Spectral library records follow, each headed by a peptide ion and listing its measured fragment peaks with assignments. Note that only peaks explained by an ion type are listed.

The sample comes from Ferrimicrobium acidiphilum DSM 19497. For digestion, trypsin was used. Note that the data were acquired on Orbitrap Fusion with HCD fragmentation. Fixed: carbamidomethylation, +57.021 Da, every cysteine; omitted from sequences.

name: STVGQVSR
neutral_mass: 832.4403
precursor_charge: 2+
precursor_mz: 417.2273
data:
- mz: 161.092
  i: 145
  annotation: "a(2)"
- mz: 171.076
  i: 95
  annotation: "b(2)-18"
- mz: 173.129
  i: 73
  annotation: "internal-TV-28"
- mz: 189.087
  i: 205
  annotation: "b(2)"
- mz: 201.123
  i: 59
  annotation: "internal-TV"
- mz: 262.153
  i: 47
  annotation: "y(2)"
- mz: 270.145
  i: 71
  annotation: "b(3)-18"
- mz: 323.186
  i: 61
  annotation: "y(6)(2+)"
- mz: 361.221
  i: 75
  annotation: "y(3)"
- mz: 408.226
  i: 58
  annotation: "p-18(2+)"
- mz: 489.279
  i: 116
  annotation: "y(4)"
- mz: 529.276
  i: 61
  annotation: "y(5)-17"
- mz: 546.301
  i: 1000
  annotation: "y(5)"
- mz: 645.370
  i: 643
  annotation: "y(6)"
Conf.: confident, 99%

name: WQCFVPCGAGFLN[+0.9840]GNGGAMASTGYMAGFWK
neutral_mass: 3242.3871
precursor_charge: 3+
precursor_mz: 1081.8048
data:
- mz: 159.092
  i: 45
  annotation: "imm W"
- mz: 298.118
  i: 36
  annotation: "b(2)-17"
- mz: 308.107
  i: 65
  annotation: "internal-CF"
- mz: 315.146
  i: 89
  annotation: "b(2)"
- mz: 333.193
  i: 69
  annotation: "y(2)"
- mz: 386.150
  i: 31
  annotation: "internal-PCGA"
- mz: 407.176
  i: 168
  annotation: "internal-CFV"
- mz: 475.177
  i: 81
  annotation: "b(3)"
- mz: 480.262
  i: 37
  annotation: "y(3)"
- mz: 535.235
  i: 57
  annotation: "internal-QCFV"
- mz: 537.285
  i: 128
  annotation: "y(4)"
- mz: 590.241
  i: 53
  annotation: "internal-PCGAGF"
- mz: 594.254
  i: 47
  annotation: "a(4)"
- mz: 608.322
  i: 107
  annotation: "y(5)"
- mz: 622.245
  i: 89
  annotation: "b(4)"
- mz: 693.320
  i: 106
  annotation: "a(5)"
- mz: 721.316
  i: 407
  annotation: "b(5)"
- mz: 739.361
  i: 82
  annotation: "y(6)"
- mz: 902.427
  i: 66
  annotation: "y(7)"
- mz: 959.448
  i: 205
  annotation: "y(8)"
- mz: 967.434
  i: 54
  annotation: "y(19)(2+)"
- mz: 1060.494
  i: 165
  annotation: "y(9)"
- mz: 1106.459
  i: 65
  annotation: "b(9)"
- mz: 1147.527
  i: 340
  annotation: "y(10)"
- mz: 1163.482
  i: 52
  annotation: "b(10)"
- mz: 1218.568
  i: 276
  annotation: "y(11)"
- mz: 1253.047
  i: 84
  annotation: "y(25)-18(2+)"
- mz: 1253.546
  i: 164
  annotation: "y(25)-17(2+)"
- mz: 1262.051
  i: 576
  annotation: "y(25)(2+)"
- mz: 1262.554
  i: 1000
  annotation: "y(25)(2+) 13C"
- mz: 1310.558
  i: 67
  annotation: "b(11)"
- mz: 1311.562
  i: 74
  annotation: "b(11) 13C"
- mz: 1349.605
  i: 210
  annotation: "y(12)"
- mz: 1420.644
  i: 73
  annotation: "y(13)"
- mz: 1423.634
  i: 68
  annotation: "b(12)"
- mz: 1477.665
  i: 50
  annotation: "y(14)"
- mz: 1534.686
  i: 87
  annotation: "y(15)"
- mz: 1705.747
  i: 79
  annotation: "y(17)"
- mz: 1820.780
  i: 126
  annotation: "y(18)"
Conf.: probable, 90%
Also possible: WQCFVPCGAGFLNGN[+0.9840]GGAMASTGYMAGFWK, unlikely, 10%

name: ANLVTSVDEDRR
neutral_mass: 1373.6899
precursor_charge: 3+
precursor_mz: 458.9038
data:
- mz: 169.061
  i: 117
  annotation: "b(2)-17"
- mz: 175.118
  i: 84
  annotation: "y(1)"
- mz: 186.087
  i: 329
  annotation: "b(2)"
- mz: 331.221
  i: 213
  annotation: "y(2)"
- mz: 438.713
  i: 154
  annotation: "y(7)(2+)"
- mz: 489.238
  i: 1000
  annotation: "y(8)(2+)"
- mz: 538.773
  i: 778
  annotation: "y(9)(2+)"
- mz: 575.294
  i: 96
  annotation: "y(4)"
- mz: 595.315
  i: 554
  annotation: "y(10)(2+)"
Conf.: confident, 99%

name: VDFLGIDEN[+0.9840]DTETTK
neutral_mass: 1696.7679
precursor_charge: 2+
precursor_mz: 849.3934
data:
- mz: 215.104
  i: 61
  annotation: "b(2)"
- mz: 233.166
  i: 55
  annotation: "internal-FL-28"
- mz: 248.162
  i: 31
  annotation: "y(2)"
- mz: 261.163
  i: 21
  annotation: "internal-FL"
- mz: 318.181
  i: 22
  annotation: "internal-FLG"
- mz: 349.209
  i: 49
  annotation: "y(3)"
- mz: 362.173
  i: 343
  annotation: "b(3)"
- mz: 433.210
  i: 69
  annotation: "internal-DFLG"
- mz: 532.280
  i: 94
  annotation: "b(5)"
- mz: 579.299
  i: 75
  annotation: "y(5)"
- mz: 645.362
  i: 48
  annotation: "b(6)"
- mz: 668.812
  i: 48
  annotation: "y(12)(2+)"
- mz: 694.332
  i: 86
  annotation: "y(6)"
- mz: 809.355
  i: 156
  annotation: "y(7)"
- mz: 840.386
  i: 45
  annotation: "p-18(2+)"
- mz: 938.400
  i: 171
  annotation: "y(8)"
- mz: 1053.423
  i: 703
  annotation: "y(9)"
- mz: 1166.507
  i: 206
  annotation: "y(10)"
- mz: 1205.516
  i: 68
  annotation: "y(11)-18"
- mz: 1223.529
  i: 1000
  annotation: "y(11)"
- mz: 1336.614
  i: 154
  annotation: "y(12)"
Conf.: confident, 99%